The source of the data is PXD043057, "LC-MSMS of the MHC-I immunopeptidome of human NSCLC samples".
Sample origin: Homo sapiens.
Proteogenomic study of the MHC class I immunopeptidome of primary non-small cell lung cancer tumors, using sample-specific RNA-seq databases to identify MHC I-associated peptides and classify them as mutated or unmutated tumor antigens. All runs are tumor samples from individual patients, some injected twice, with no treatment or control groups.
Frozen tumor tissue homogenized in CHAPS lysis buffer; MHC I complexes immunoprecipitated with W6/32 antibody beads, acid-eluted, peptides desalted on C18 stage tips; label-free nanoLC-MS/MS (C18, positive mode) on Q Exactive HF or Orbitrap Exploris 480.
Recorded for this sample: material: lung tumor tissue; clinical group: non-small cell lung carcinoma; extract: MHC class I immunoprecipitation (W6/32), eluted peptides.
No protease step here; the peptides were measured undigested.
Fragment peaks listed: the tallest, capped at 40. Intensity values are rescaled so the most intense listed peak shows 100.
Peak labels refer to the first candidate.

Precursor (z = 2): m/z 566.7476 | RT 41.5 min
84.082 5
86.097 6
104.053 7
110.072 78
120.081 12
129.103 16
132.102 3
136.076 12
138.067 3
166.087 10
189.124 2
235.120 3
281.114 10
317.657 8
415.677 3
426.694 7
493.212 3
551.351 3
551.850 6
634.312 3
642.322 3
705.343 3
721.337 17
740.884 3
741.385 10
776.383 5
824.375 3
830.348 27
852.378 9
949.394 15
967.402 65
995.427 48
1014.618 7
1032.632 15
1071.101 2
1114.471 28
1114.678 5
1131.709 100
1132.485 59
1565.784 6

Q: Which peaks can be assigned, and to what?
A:
- immonium M, 104.053
- immonium H, 110.072
- immonium F, 120.081
- y1, 166.087
- b2, 235.120
- y2, 281.114
- b5++, 317.657
- b7++, 426.694
- b5, 634.312
- b6, 721.337
- b7, 852.378
- b8-H2O, 949.394
- b8, 967.402
- y8, 995.427
- p, 1132.485

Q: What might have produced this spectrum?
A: HPRQDSMDF
Reliability: confident, 99%

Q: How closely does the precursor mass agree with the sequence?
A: The calculated value is m/z 566.7456, and the resulting error is +3.4 ppm.

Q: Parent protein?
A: Serine/threonine-protein kinase LATS1 (LATS1, O95835), residues 867 to 875.